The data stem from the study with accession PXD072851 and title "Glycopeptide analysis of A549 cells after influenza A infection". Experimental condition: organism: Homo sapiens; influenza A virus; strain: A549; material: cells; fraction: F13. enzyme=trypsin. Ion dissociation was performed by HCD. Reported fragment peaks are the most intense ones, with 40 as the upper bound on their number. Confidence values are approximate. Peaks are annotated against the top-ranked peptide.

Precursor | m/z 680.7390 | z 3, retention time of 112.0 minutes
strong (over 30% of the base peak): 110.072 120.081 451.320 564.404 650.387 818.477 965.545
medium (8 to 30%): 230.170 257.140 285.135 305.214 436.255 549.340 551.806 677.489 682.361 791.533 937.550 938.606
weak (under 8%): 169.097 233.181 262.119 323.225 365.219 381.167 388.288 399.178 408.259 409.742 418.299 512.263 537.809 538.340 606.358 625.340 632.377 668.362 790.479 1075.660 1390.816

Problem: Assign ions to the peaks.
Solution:
- imm. H, 110.07
- imm. F, 120.08
- int PA, 169.10
- int FH-CO, 257.14
- int FN, 262.12
- int FH, 285.14
- intact tag, 305.21
- int HFN, 399.18
- a_1, 408.26
- b_1, 436.26
- y_1, 451.32
- int HFNI, 512.26
- b_2, 549.34
- b_7 2+, 551.81
- y_2, 564.40
- b_8 2+, 625.34
- b_3-H2O, 632.38
- b_3, 650.39
- y_3, 677.49
- b_9 2+, 682.36
- a_5, 790.48
- y_4, 791.53
- b_5, 818.48
- a_6, 937.55
- y_5, 938.61
- b_6, 965.55
- y_6, 1075.66
- y_9, 1390.82

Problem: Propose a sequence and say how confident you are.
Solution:
#1 [+304.2071]-MLTPAFHFNILK[+304.2071] (99%)

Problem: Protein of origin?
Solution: Cytochrome P450 4F2 (CYP4F2, P78329, Homo sapiens), residues 150 to 161 (not unique: other genes encoding it, 3).

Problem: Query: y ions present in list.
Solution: y1, y2, y3, y4, y5, y6 and y9.